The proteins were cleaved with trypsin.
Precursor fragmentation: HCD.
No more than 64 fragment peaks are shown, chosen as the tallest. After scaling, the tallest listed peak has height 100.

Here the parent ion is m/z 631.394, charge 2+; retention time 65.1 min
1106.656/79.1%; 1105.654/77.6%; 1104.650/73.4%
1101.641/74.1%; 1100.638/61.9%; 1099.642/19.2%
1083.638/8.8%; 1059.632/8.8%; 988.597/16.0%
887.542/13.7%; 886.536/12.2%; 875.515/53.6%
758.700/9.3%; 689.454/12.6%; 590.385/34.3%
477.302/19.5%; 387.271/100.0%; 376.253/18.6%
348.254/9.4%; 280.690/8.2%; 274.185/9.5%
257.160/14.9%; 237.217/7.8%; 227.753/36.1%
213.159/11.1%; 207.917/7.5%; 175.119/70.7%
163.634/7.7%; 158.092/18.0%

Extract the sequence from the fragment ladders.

The precursor m/z of 631.394 at charge 2+ translates to a neutral mass of 1260.773 Da.

For the y series, read from the C-terminus and start from water plus a proton (19.018):
y1 175.119: +156.101 = R
y2 274.185: +99.066 = V
y3 387.271: +113.086 = L/I
y? 886.536: +499.265 = a gap, left open
Gap from the last y ion to MH+: 375.24 = A with the terminal +304.21

b ions read from the N-terminal end; the starting point is a proton (1.007):
b1 376.253: +375.246 = A with the terminal +304.21
b2 477.302: +101.049 = T
b3 590.385: +113.083 = L/I
b4 689.454: +99.069 = V
b? 875.515: +186.061 = a gap that could be W, or A + D, or E + G
b? 988.597: +113.082 = L/I
Final b -> MH+ less water: 255.17 = a gap that could be R + V

So far the sequence reads (tmtpro)-ATLV[186.061]LVR, with masses in place of the unread parts. L is written for L/I.

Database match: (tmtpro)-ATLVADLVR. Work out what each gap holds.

186.061 Da is AD, whose residues add up to 186.064.
The whole peptide comes to 1260.773 Da, against 1260.773 measured.

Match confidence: 0.99
Marked peaks: {"y1": 175.119, "y2": 274.185, "y3": 387.271, "y8": 886.536, "b1": 376.253, "b2": 477.302, "b3": 590.385, "b4": 689.454, "b6": 875.515, "b7": 988.597, "y1-17": 158.092, "y2-17": 257.160, "a1": 348.254, "int. LV": 213.159, "y8 M+1": 887.542}